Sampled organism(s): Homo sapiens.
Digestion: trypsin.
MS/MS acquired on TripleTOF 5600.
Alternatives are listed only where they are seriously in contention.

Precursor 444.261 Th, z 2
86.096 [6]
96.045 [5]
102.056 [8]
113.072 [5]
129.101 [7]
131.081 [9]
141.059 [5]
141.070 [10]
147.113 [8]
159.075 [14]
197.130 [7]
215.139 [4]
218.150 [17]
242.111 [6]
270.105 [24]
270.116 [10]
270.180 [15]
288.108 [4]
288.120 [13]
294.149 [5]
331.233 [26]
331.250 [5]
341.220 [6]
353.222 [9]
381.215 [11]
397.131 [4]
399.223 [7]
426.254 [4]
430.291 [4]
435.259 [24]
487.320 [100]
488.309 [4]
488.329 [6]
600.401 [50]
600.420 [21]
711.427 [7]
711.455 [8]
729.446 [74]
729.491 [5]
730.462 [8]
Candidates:
#1 GTEIGVLAK: 99%
Share of listed intensity explained: 72%
Bonds covered: 6 of 8
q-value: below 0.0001
Source protein: GTP:AMP phosphotransferase AK3, mitochondrial (AK3, Q9UIJ7)
Order not shown by the fragments: G1-T2, G5-V6
Labelled peaks:
147.113	y1
218.150	y2
331.233	y3
487.320	y5
600.401	y6
729.446	y7
159.075	b2
288.120	b3
129.101	y1-H2O
711.427	y7-H2O
270.105	b3-H2O
131.081	a2
435.259	precursor-H2O 2+
270.180	internal-IGV
341.220	internal-GVLA
399.223	internal-EIGV
86.096	imm. L/I